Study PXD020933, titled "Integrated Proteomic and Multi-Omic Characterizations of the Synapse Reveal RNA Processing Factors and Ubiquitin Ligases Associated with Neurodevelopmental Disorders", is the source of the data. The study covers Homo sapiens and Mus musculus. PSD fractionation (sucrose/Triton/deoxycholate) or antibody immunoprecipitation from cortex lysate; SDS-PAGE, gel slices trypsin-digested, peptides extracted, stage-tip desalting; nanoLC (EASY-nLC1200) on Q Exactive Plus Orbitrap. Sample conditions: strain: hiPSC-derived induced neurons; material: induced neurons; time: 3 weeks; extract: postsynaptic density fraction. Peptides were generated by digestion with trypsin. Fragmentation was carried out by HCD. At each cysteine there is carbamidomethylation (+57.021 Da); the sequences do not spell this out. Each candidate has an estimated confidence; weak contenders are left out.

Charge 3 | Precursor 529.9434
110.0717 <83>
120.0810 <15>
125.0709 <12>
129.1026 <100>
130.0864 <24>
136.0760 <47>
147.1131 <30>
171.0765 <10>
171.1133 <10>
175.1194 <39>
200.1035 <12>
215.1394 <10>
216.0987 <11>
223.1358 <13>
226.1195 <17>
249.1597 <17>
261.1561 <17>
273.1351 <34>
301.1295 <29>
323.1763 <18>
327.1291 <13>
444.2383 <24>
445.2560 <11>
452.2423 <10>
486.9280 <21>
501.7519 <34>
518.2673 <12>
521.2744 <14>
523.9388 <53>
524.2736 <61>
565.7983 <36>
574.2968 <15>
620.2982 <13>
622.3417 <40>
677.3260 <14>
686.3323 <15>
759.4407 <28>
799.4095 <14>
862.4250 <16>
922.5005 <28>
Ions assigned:
175.1194	y1
445.2560	y3
223.1358	y3^2
574.2968	y4
323.1763	y5^2
444.2383	y7^2
501.7519	y8^2
565.7983	y9^2
622.3417	y10^2
486.9280	y12^3
327.1291	b3-18
620.2982	b11-18^2
523.9388	prec-18^3
524.2736	prec-17^3
ID: ESQLKDLEAENRR
Assignment confidence: firm, 99%
Other candidates: none found
Elemental formula: C64H110N22O25
Precursor mass error: +4.5 ppm
Intensity explained: 38%
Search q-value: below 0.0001
Order not fixed by the main ion series: S2-Q3, L7-E8, N11-R12